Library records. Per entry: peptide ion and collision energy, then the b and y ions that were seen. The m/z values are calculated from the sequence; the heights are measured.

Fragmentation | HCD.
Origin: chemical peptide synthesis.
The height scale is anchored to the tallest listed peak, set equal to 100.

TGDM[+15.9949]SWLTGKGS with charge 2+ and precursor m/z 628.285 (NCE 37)
- ion at 449.235, 100 [y5]
- ion at 274.103, 98 [b3]
- ion at 348.188, 86 [y4]
- ion at 562.320, 58 [y6]
- ion at 291.166, 51 [y3]
- ion at 159.076, 42 [b2]
- ion at 421.139, 30 [b4]
- ion at 835.431, 25 [y8]
- ion at 748.399, 24 [y7]
- ion at 508.171, 10 [b5]
- ion at 163.071, 9 [y2]
- ion at 106.050, 6 [y1]
- ion at 982.466, 6 [y9]
- ion at 694.250, 5 [b6]
- ion at 1097.493, 2 [y10]
- ion at 807.334, 2 [b7]
- ion at 1154.515, 2 [y11]

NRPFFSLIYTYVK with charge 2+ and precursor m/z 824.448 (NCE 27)
- ion at 147.113, 100 [y1]
- ion at 975.541, 92 [b8]
- ion at 1402.715, 92 [b11]
- ion at 246.181, 80 [y2]
- ion at 862.457, 62 [b7]
- ion at 271.151, 62 [b2]
- ion at 1138.604, 58 [b9]
- ion at 1501.784, 56 [b12]
- ion at 620.330, 56 [b10²⁺]
- ion at 488.274, 54 [b8²⁺]
- ion at 1239.652, 53 [b10]
- ion at 673.356, 43 [y5]
- ion at 510.292, 42 [y4]
- ion at 409.245, 30 [y3]
- ion at 569.806, 29 [b9²⁺]
- ion at 1377.745, 28 [y11]
- ion at 431.732, 17 [b7²⁺]
- ion at 786.440, 16 [y6]

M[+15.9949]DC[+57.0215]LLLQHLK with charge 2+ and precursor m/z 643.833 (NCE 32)
- ion at 638.398, 100 [y5]
- ion at 751.482, 98 [y6]
- ion at 423.100, 90 [b3]
- ion at 397.256, 74 [y3]
- ion at 263.070, 55 [b2]
- ion at 864.567, 50 [y7]
- ion at 525.314, 41 [y4]
- ion at 1024.597, 35 [y8]
- ion at 260.197, 30 [y2]
- ion at 147.113, 28 [y1]
- ion at 536.184, 27 [b4]
- ion at 649.268, 18 [b5]
- ion at 1139.624, 18 [y9]
- ion at 512.802, 18 [y8²⁺]
- ion at 762.352, 6 [b6]
- ion at 570.316, 6 [y9²⁺]
- ion at 514.239, 5 [b8²⁺]
- ion at 1027.470, 5 [b8]
- ion at 890.411, 4 [b7]
- ion at 376.245, 2 [y6²⁺]
- ion at 432.787, 1 [y7²⁺]

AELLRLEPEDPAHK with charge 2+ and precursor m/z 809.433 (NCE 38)
- ion at 1166.605, 100 [b10]
- ion at 452.262, 42 [y4]
- ion at 284.172, 41 [y2]
- ion at 825.483, 23 [b7]
- ion at 1334.695, 21 [b12]
- ion at 147.113, 16 [y1]
- ion at 201.087, 11 [b2]
- ion at 583.356, 11 [b5]
- ion at 314.171, 10 [b3]
- ion at 1051.578, 10 [b9]
- ion at 355.209, 5 [y3]

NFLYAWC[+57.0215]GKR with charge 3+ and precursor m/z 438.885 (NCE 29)
- ion at 470.727, 100 [y7²⁺]
- ion at 777.382, 90 [y6]
- ion at 706.345, 74 [y5]
- ion at 520.266, 69 [y4]
- ion at 389.195, 63 [y6²⁺]
- ion at 353.676, 42 [y5²⁺]
- ion at 360.235, 36 [y3]
- ion at 527.269, 26 [y8²⁺]
- ion at 940.446, 24 [y7]
- ion at 175.119, 23 [y1]
- ion at 262.119, 22 [b2]
- ion at 375.203, 13 [b3]
- ion at 260.637, 7 [y4²⁺]
- ion at 600.803, 4 [y9²⁺]
- ion at 303.214, 3 [y2]
- ion at 180.621, 1 [y3²⁺]

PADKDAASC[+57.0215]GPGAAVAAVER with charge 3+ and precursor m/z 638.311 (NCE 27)
- ion at 715.410, 100 [y7]
- ion at 545.304, 88 [y5]
- ion at 470.764, 78 [y10²⁺]
- ion at 644.373, 77 [y6]
- ion at 599.761, 38 [b13²⁺]
- ion at 635.280, 33 [b14²⁺]
- ion at 940.521, 33 [y10]
- ion at 973.404, 32 [b10]
- ion at 564.243, 30 [b12²⁺]
- ion at 474.267, 29 [y4]
- ion at 843.468, 29 [y9]
- ion at 786.447, 28 [y8]
- ion at 499.275, 23 [y11²⁺]
- ion at 997.543, 19 [y11]
- ion at 669.320, 18 [b7]
- ion at 916.383, 15 [b9]
- ion at 487.206, 15 [b10²⁺]
- ion at 756.352, 13 [b8]
- ion at 684.814, 11 [b15²⁺]
- ion at 403.230, 10 [y3]
- ion at 598.283, 9 [b6]
- ion at 872.918, 9 [y18²⁺]
- ion at 579.290, 8 [y12²⁺]
- ion at 908.436, 6 [y19²⁺]
- ion at 284.124, 6 [b3]
- ion at 304.162, 6 [y2]
- ion at 169.097, 6 [b2]
- ion at 175.119, 5 [y1]
- ion at 412.219, 5 [b4]
- ion at 527.246, 5 [b5]
- ion at 458.695, 5 [b9²⁺]
- ion at 1269.553, 4 [b14]
- ion at 535.732, 4 [b11²⁺]
- ion at 322.690, 4 [y6²⁺]
- ion at 622.806, 4 [y13²⁺]
- ion at 720.333, 3 [b16²⁺]
- ion at 1157.573, 2 [y12]
- ion at 815.404, 2 [y17²⁺]
- ion at 1127.479, 2 [b12]
- ion at 1198.516, 2 [b13]
- ion at 378.680, 2 [b8²⁺]
- ion at 358.208, 1 [y7²⁺]

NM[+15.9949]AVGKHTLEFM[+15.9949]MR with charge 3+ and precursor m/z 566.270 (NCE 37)
- ion at 175.119, 100 [y1]
- ion at 262.086, 90 [b2]
- ion at 943.438, 45 [y7]
- ion at 600.263, 42 [y4]
- ion at 729.306, 37 [y5]
- ion at 842.390, 35 [y6]
- ion at 540.752, 30 [y8²⁺]
- ion at 1080.496, 22 [y8]
- ion at 453.195, 20 [y3]
- ion at 682.844, 19 [y11²⁺]
- ion at 718.363, 19 [y12²⁺]
- ion at 633.310, 19 [y10²⁺]
- ion at 333.123, 17 [b3]